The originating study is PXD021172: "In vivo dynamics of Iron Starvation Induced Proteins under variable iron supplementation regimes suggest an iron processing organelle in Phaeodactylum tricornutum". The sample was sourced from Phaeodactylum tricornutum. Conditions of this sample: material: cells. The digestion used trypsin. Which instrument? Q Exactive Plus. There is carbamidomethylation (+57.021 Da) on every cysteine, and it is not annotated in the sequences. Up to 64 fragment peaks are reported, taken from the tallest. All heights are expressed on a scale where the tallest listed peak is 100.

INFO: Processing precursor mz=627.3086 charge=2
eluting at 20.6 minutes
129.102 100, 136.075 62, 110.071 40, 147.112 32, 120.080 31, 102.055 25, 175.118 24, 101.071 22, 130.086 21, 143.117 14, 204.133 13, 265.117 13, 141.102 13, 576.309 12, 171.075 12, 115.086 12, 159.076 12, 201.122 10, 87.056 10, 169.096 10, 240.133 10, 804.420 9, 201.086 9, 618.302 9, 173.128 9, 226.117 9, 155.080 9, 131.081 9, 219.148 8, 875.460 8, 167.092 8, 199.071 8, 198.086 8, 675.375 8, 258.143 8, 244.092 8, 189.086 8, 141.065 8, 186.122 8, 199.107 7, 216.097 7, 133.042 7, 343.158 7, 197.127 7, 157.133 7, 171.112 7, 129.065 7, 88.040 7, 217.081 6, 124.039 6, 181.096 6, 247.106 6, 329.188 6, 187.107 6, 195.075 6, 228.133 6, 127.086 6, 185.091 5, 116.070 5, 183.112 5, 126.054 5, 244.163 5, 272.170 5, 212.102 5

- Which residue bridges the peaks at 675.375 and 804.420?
  The gap equals 129.045 and corresponds to glutamate (E), which has a residue mass of 129.043.

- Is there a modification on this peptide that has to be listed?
  None.

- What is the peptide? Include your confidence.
    QSYAEVTATQR - 99%

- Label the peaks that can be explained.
  136.08 → immonium Y
102.06 → immonium E
175.12 → y1
101.07 → a1
576.31 → y5
804.42 → y7
618.30 → precursor-H2O^2+
875.46 → y8
199.07 → b2-NH3
198.09 → b2-H2O
675.38 → y6
216.10 → b2
329.19 → y6-H2O^2+